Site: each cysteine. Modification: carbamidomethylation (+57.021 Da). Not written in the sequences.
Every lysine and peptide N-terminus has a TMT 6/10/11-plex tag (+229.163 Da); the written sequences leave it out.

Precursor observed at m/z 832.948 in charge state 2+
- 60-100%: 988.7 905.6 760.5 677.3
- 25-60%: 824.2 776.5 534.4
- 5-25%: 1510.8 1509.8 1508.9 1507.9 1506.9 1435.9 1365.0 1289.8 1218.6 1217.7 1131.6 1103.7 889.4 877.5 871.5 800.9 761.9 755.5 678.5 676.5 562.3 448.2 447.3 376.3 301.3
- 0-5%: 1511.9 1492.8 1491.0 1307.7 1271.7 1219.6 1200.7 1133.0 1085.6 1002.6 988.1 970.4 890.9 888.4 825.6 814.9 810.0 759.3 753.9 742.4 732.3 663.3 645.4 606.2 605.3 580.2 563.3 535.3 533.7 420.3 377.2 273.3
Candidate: AFNDVEPESAK, confident
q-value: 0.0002; Protein: Uncharacterized protein (PAPYR_7483, A0ABQ8UD57); Position in protein: 1231-1241; Taxon: Paratrimastix pyriformis
Fragment ions: y5+ = 760.5; b4+ = 677.3; b6+ = 905.6; y7+ = 988.7; p-H2O++ = 824.2; b5+ = 776.5; y3+ or a3+ = 534.4; y6+ = 889.4; b8+ = 1131.6; y10+ = 1365.0; y1+ = 376.3; y8+ = 1103.7; y9+ = 1217.7; y6-H2O+ = 871.5; b4+ isotope = 678.5; b3+ = 562.3; b1+ = 301.3; a6+ = 877.5; b2+ = 448.2; b10+ = 1289.8; y2+ = 447.3; b5-NH3+ = 759.3; y8-H2O+ = 1085.6; y5-H2O+ = 742.4; b10-H2O+ = 1271.7; b6-NH3+ = 888.4; y4+ = 663.3; a2+ = 420.3; b3+ isotope = 563.3; a1+ = 273.3; b7+ = 1002.6; y1+ isotope = 377.2; y4-H2O+ = 645.4

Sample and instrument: Sample origin: Paratrimastix pyriformis. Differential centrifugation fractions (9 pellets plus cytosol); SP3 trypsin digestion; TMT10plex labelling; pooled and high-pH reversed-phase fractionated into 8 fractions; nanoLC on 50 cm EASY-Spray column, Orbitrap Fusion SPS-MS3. Experimental condition: material: cells; tmt channels: differential centrifugation subcellular fractions (LOPIT). The peptides result from digestion with trypsin. The mass spectrometer used was Orbitrap Fusion, with CID as the fragmentation method. Low-resolution MS/MS; allow 0.5 m/z on fragment masses.